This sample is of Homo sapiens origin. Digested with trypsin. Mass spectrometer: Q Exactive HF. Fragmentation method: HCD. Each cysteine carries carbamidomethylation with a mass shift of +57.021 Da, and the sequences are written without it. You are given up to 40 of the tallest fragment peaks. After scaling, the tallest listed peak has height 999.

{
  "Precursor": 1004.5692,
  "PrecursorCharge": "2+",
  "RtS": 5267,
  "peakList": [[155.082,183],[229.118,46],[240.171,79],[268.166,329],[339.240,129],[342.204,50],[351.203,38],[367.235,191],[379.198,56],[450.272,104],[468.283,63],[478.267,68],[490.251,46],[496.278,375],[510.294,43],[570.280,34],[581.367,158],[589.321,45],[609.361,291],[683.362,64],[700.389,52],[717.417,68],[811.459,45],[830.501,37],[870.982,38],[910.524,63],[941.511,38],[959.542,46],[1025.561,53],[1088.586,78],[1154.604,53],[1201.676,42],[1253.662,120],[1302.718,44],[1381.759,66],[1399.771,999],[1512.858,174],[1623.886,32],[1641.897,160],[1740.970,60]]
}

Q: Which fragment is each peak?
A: 490.251 (y(4)), 589.321 (y(5) +V), 717.417 (y(6) +K), 830.501 (y(7) +L), 959.542 (y(8) +E), 1088.586 (y(9) +E), 1201.676 (y(10) +L), 1302.718 (y(11) +T), 1399.771 (y(12) +P), 700.389 (y(12)++), 1512.858 (y(13) +L), 1641.897 (y(14) +E), 1740.970 (y(15) +V), 870.982 (y(15)++), 155.082 (b(2) +PG), 268.166 (b(3) +I), 367.235 (b(4) +V), 496.278 (b(5) +E), 609.361 (b(6) +L), 1381.759 (y(12)-H2O), 1623.886 (y(14)-H2O), 478.267 (b(5)-H2O), 240.171 (a(3)), 339.240 (a(4)), 468.283 (a(5)), 581.367 (a(6)), 229.118 (internal VE), 342.204 (internal IVE), 570.280 (internal PTLEE), 683.362 (internal PTLEEL)

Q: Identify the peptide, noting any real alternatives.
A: PGIVELPTLEELKVDEVK (0.99)